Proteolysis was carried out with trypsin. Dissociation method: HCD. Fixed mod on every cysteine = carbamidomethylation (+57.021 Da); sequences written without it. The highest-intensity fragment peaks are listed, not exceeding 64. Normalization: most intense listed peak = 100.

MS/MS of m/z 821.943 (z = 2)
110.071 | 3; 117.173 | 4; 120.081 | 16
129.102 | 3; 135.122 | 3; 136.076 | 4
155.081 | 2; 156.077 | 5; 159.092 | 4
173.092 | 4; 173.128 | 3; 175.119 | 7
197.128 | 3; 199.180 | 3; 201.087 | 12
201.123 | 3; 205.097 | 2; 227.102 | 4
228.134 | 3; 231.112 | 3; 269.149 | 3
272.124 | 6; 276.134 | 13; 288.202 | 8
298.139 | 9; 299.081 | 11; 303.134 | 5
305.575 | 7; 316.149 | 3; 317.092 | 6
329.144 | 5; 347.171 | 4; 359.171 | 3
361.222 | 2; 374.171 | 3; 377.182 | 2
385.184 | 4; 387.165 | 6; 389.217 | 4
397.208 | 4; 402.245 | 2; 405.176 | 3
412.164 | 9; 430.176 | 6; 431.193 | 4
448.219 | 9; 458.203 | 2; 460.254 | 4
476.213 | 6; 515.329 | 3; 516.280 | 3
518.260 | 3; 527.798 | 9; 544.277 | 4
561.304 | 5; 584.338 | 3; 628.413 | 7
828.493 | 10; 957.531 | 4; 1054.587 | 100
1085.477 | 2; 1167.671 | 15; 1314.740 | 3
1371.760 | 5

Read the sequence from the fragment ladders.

The precursor, m/z 821.943 with charge state 2+, has neutral mass 1641.871 Da.

y-ion ladder, read starting at the C-terminus, from H2O plus a proton (19.018):
y1 175.119: +156.101 = R
y2 288.202: +113.083 = L/I
y3 402.245: +114.043 = N
y4 515.329: +113.084 = L/I
y5 628.413: +113.084 = L/I
y7 828.493: +200.080 = possibly A + E (order not shown)
y8 957.531: +129.038 = E
y9 1054.587: +97.056 = P
y10 1167.671: +113.084 = L/I
y11 1314.740: +147.069 = F
y12 1371.760: +57.020 = G
Mass difference, last y ion to MH+: 271.12 = possibly D + R (order not shown)

b series from the N-terminal end, starting value H+ (1.007):
b2 201.087: +200.080 = possibly A + E (order not shown)
b3 272.124: +71.037 = A
b4 329.144: +57.020 = G
b5 476.213: +147.069 = F

So far the sequence reads [200.080 Da]AGFLPE[200.080 Da]LLNLR, with masses in place of the unread parts. I and L are not distinguished.

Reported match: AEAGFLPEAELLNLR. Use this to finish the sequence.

- AE: calculated 200.080, observed 200.080
- AE: calculated 200.080, observed 200.080
Total: 1641.873 Da calculated, 1641.871 Da from the precursor.

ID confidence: 99%
Labelled peaks: {"imm. F": 120.081, "a2": 173.092, "y1": 175.119, "b2": 201.087, "GF internal": 205.097, "PE internal": 227.102, "LN internal": 228.134, "b3": 272.124, "AGF internal": 276.134, "y2": 288.202, "PEA internal": 298.139, "b4": 329.144, "AGFL internal": 389.217, "y3": 402.245, "EAGF internal": 405.176, "a5": 448.219, "b5-18": 458.203, "b5": 476.213, "y4": 515.329, "y9^2": 527.798, "y10^2": 584.338, "y5": 628.413, "y7": 828.493, "y8": 957.531, "y9": 1054.587, "y10": 1167.671, "y11": 1314.740, "y12": 1371.760}